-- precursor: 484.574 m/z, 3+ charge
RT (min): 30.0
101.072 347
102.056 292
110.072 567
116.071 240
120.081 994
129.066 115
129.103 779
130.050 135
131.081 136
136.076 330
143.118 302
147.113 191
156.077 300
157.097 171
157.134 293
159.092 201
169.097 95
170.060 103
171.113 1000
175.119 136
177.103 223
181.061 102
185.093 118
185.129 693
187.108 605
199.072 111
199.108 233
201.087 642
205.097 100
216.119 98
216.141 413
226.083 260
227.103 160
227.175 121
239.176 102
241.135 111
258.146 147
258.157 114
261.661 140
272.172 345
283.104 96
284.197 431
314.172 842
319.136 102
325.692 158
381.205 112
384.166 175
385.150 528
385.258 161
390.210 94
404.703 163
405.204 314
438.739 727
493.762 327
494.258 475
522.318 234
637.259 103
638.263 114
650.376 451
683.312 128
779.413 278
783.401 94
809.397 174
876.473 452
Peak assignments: 175.12 y1 +R | 272.17 y2 +P | 385.26 y3 +L | 522.32 y4 +H | 261.66 y4^2 | 650.38 y6 +GA | 325.69 y6^2 | 779.41 y7 +E | 390.21 y7^2 | 876.47 y8 +P | 438.74 y8^2 | 381.21 y7-H2O^2 | 493.76 y9-H2O^2 | 494.26 y9-NH3^2 | 226.08 b2-H2O | 283.10 b3-H2O | 102.06 a1 | 101.07 imm. Q | 110.07 imm. H | 120.08 imm. F
Candidate peptides:
  ENGFQPEGAHLPR (confident, 99%)
Share of listed intensity explained: 36%
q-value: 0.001
Measured neutral mass: 1450.700 Da
Order not fixed by the main ion series: E1-Q5, G8-A9

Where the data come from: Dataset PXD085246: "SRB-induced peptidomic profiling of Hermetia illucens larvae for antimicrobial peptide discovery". Organism(s): Hermetia illucens. The sample: material: whole larvae; time: fifth-instar larvae, 24 h after challenge; treatment: untreated control; extract: 8 M urea lysate, ultrafiltration filtrate (peptides). The peptides were measured without protease digestion. The instrument was Q Exactive HF-X, and the fragmentation method was HCD.